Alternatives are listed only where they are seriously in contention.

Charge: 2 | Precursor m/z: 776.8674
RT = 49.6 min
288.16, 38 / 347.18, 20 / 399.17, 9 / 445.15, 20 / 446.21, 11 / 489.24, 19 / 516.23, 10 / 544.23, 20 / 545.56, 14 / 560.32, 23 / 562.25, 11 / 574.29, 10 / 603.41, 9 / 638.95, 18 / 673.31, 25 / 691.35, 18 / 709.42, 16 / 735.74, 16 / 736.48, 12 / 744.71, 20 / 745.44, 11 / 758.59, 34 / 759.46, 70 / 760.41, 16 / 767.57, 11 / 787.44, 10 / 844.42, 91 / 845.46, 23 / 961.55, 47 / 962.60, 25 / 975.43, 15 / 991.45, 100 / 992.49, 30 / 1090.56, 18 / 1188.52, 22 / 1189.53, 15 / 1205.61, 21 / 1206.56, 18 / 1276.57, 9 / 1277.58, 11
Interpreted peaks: 347.18: y3 +AEK, 560.32: y5 +NV, 673.31: y6 +L, 787.44: y7 +N, 844.42: y8 +G, 991.45: y9 +M[Oxidation], 1090.56: y10 +V, 1205.61: y11 +D, 603.41: y11 2+, 1276.57: y12 +A, 638.95: y12 2+, 562.25: b5, 709.42: b6 +M[Oxidation], 1206.56: b11, 1277.58: b12 +A, 445.15: b4-H2O, 544.23: b5-H2O, 691.35: b6-H2O, 975.43: b9-H2O, 1188.52: b11-H2O or y11-NH3, 845.46: y8 13C, 992.49: y9 13C
Peptide: EFADVM[Oxidation]GNLNVAEK 99%
Modified residues: oxidation on M6; Molecular formula: C66H105N17O24S; Calculated monoisotopic mass: 1551.7239 Da; Error: -2.4 ppm; Matched intensity: 59%; Precursor neutral mass: 1551.720 Da; Stretches of unproven order: E1-F2, N10-V11, E13-K14

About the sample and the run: Digestion of the proteins employed trypsin. MS2 spectra: CID, acquired on LTQ Orbitrap Velos. Fragment masses are of low resolution, good to about 0.5 m/z.